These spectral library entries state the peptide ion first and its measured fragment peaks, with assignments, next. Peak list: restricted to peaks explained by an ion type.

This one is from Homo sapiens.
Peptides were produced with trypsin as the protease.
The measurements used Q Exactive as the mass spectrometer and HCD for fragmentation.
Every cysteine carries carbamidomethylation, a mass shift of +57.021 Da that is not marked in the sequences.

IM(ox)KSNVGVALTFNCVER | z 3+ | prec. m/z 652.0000
1) 157.098 / 0.06 "internal-VG"
2) 175.119 / 0.37 "y(1)"
3) 197.128 / 0.06 "b(2)-CH4SO"
4) 261.127 / 0.08 "b(2)"
5) 275.081 / 0.04 "internal-NC"
6) 304.163 / 0.05 "y(2)"
7) 403.233 / 0.06 "y(3)"
8) 423.230 / 0.05 "b(8)++"
9) 476.260 / 0.18 "b(4)"
10) 563.265 / 0.23 "y(4)"
11) 660.285 / 0.07 "y(5)-NH3"
12) 677.307 / 0.57 "y(5)"
13) 746.386 / 0.17 "b(7)"
14) 824.372 / 0.93 "y(6)"
15) 916.499 / 0.07 "b(9)"
16) 925.421 / 1.00 "y(7)"
17) 1020.489 / 0.06 "y(8)-H2O"
18) 1021.478 / 0.06 "y(8)-NH3"
19) 1038.508 / 0.41 "y(8)"
20) 1091.547 / 0.07 "y(9)-H2O"
21) 1109.537 / 0.37 "y(9)"
Confidence: 99%

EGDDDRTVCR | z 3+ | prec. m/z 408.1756
1) 88.040 / 0.37 "immonium D"
2) 102.056 / 0.13 "a(1)"
3) 112.087 / 0.17 "immonium R-NH3"
4) 133.043 / 0.11 "immonium C(cam)"
5) 145.061 / 0.07 "internal-GD-CO"
6) 157.109 / 0.03 "y(1)-H2O"
7) 158.093 / 0.13 "y(1)-NH3"
8) 159.077 / 0.03 "a(2)"
9) 169.061 / 0.49 "b(2)-H2O"
10) 173.056 / 0.08 "internal-GD"
11) 175.119 / 0.42 "y(1)"
12) 231.061 / 0.10 "internal-DD"
13) 244.141 / 0.03 "internal-DR-CO"
14) 272.135 / 0.03 "internal-DR"
15) 284.092 / 0.10 "b(3)-H2O"
16) 318.123 / 0.20 "y(2)-NH3"
17) 335.149 / 0.71 "y(2)"
18) 337.183 / 0.03 "y(5)-H2O++"
19) 337.672 / 0.11 "y(5)-NH3++"
20) 346.187 / 0.71 "y(5)++"
21) 394.695 / 0.09 "y(6)-H2O++"
22) 395.191 / 0.03 "y(6)-NH3++"
23) 403.701 / 1.00 "y(6)++"
24) 434.218 / 0.36 "y(3)"
25) 452.209 / 0.12 "y(7)-H2O++"
26) 461.214 / 0.60 "y(7)++"
27) 472.253 / 0.08 "internal-DRTV"
28) 509.723 / 0.12 "y(8)-H2O++"
29) 517.256 / 0.05 "y(4)-H2O"
30) 518.727 / 0.23 "y(8)++"
31) 535.267 / 0.40 "y(4)"
32) 538.233 / 0.14 "y(9)-H2O++"
33) 547.239 / 0.30 "y(9)++"
34) 670.241 / 0.06 "b(6)-H2O"
35) 674.337 / 0.06 "y(5)-NH3"
Confidence: 99%